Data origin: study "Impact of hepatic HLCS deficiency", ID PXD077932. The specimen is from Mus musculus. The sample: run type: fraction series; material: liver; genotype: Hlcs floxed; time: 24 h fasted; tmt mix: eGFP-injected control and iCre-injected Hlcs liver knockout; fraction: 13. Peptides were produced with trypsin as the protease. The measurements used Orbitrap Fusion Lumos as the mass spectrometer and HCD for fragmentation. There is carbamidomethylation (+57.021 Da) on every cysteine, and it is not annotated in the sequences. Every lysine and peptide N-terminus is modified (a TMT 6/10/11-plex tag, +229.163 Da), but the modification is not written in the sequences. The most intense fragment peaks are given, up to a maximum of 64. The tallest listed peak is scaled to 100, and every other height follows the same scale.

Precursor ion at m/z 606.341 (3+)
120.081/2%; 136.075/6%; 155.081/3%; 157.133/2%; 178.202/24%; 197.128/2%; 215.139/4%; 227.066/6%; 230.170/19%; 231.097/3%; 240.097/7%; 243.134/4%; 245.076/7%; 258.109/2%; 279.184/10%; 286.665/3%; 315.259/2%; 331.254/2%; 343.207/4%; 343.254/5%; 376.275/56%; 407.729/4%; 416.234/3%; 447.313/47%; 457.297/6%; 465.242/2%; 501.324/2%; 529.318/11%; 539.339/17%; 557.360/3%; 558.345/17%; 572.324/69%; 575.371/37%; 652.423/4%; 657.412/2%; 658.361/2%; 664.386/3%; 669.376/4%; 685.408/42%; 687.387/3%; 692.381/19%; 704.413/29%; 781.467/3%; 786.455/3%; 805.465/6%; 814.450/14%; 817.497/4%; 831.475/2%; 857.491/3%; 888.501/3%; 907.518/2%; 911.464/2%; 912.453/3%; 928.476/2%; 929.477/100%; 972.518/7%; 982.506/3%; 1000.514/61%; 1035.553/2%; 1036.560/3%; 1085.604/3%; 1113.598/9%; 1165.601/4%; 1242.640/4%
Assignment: LNDLEDALQ[+0.9840]QAK, high
Intensity explained: 78%
Cleavages seen: 11 of 11
Organism: Homo sapiens
Observed mass: 1816.001 Da
Residues the ladder does not order: none
What each peak is: 215.14 -> internal LE-CO | 227.07 -> internal ED-H2O | 230.17 -> tag ion | 243.13 -> internal LE | 245.08 -> internal ED | 258.11 -> internal Q[+0.9840]Q | 315.26 -> a1 | 343.25 -> b1 | 376.28 -> y1 | 447.31 -> y2 | 457.30 -> b2 | 557.36 -> y3-H2O | 558.35 -> y3-NH3 | 572.32 -> b3 | 575.37 -> y3 | 657.41 -> a4 | 685.41 -> b4 | 687.39 -> y4-NH3 | 704.41 -> y4 | 786.46 -> a5 | 814.45 -> b5 | 817.50 -> y5 | 911.46 -> b6-H2O | 912.45 -> b6-NH3 | 929.48 -> b6 | 972.52 -> a7 | 982.51 -> b7-H2O | 1000.51 -> b7 | 1085.60 -> a8 | 1113.60 -> b8 | 1242.64 -> b9